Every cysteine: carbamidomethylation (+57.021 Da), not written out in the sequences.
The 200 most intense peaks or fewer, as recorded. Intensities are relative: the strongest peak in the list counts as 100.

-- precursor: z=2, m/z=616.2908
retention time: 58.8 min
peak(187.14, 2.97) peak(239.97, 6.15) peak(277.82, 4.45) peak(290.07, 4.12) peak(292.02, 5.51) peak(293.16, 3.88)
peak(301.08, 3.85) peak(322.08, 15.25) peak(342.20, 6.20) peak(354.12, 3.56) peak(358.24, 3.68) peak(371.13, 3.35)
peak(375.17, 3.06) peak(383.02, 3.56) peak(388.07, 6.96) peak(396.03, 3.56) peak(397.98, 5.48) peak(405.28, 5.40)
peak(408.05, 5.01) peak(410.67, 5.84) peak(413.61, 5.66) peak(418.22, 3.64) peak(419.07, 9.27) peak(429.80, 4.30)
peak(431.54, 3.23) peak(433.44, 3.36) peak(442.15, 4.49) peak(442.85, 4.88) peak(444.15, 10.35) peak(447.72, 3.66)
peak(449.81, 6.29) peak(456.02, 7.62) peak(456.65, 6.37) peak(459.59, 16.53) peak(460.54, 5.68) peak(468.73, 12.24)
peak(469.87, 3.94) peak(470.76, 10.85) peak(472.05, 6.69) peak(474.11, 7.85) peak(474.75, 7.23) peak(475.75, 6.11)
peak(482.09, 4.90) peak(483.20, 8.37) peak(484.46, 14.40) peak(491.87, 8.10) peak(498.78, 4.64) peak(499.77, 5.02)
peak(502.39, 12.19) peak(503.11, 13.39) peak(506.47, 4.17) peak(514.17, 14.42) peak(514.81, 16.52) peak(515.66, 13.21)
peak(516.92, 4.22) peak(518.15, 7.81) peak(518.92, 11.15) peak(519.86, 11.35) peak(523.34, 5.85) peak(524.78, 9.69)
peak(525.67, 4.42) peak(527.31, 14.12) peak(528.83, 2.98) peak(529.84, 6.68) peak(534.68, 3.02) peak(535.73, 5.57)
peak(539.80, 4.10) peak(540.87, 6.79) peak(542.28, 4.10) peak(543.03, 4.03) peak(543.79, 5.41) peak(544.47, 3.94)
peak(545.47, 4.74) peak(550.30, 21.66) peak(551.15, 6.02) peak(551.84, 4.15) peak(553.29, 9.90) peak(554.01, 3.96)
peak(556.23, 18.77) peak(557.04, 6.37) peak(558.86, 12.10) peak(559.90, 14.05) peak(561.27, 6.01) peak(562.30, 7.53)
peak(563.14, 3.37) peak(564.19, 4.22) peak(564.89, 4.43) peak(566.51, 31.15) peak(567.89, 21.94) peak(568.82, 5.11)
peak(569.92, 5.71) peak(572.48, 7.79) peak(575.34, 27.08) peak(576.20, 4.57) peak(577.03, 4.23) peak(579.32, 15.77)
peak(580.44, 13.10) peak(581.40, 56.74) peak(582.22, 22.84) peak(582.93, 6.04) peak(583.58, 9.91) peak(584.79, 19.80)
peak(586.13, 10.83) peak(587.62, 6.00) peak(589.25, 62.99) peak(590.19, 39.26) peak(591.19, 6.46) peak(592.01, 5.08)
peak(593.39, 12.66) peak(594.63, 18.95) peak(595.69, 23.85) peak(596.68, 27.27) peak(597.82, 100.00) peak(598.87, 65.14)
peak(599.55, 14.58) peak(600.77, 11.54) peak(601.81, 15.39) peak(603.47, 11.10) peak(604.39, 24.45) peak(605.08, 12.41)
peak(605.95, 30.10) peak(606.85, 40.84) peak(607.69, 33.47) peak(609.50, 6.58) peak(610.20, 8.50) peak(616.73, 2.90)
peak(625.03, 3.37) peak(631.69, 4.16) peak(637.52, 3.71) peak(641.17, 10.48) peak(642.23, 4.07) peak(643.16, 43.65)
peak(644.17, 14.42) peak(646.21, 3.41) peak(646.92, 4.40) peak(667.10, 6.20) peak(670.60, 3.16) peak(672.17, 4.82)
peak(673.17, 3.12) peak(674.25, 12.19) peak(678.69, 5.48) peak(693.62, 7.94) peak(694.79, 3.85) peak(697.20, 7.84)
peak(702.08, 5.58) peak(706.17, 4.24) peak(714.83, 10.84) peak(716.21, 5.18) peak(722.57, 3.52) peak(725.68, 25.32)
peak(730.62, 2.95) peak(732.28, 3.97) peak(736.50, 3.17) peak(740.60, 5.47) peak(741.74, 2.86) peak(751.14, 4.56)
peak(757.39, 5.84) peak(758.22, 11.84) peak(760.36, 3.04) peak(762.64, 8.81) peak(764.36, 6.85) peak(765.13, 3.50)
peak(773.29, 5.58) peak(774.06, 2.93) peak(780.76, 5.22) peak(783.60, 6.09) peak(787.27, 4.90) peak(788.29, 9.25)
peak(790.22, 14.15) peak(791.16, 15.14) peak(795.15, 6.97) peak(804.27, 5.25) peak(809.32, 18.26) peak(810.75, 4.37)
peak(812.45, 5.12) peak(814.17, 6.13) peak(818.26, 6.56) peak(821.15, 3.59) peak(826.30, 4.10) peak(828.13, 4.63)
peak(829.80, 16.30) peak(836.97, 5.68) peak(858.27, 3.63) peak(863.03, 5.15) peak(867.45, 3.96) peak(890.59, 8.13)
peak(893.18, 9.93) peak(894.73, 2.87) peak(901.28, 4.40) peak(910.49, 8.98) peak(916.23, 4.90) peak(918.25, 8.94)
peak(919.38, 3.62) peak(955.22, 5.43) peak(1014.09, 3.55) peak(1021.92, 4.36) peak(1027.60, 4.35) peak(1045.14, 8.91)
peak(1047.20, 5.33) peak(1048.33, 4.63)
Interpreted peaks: 322.08 y2 +FR | 556.23 y4 +SM[Oxidation] | 643.16 y5 +S | 790.22 y6 +F | 918.25 y7 +Q | 559.90 y9++ +AE | 442.15 b4 | 589.25 b5 +F | 910.49 b8 +SSM[Oxidation] | 606.85 precursor-H2O++ | 557.04 y4 isotope | 644.17 y5 isotope | 919.38 y7 isotope
Top candidate: IAEQFSSM[Oxidation]FR (0.90)
Elemental formula: C54H82N14O17S
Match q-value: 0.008
Neutral mass: 1230.567 Da

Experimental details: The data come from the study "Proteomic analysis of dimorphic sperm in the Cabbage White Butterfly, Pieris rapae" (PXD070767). Species of origin: Pieris rapae rapae. The sample: health: wild-caught adult male. Enzymatic digestion was performed using trypsin. How were the spectra acquired? On Orbitrap Fusion Lumos, using CID. The fragment scans are low resolution (about ±0.5 m/z).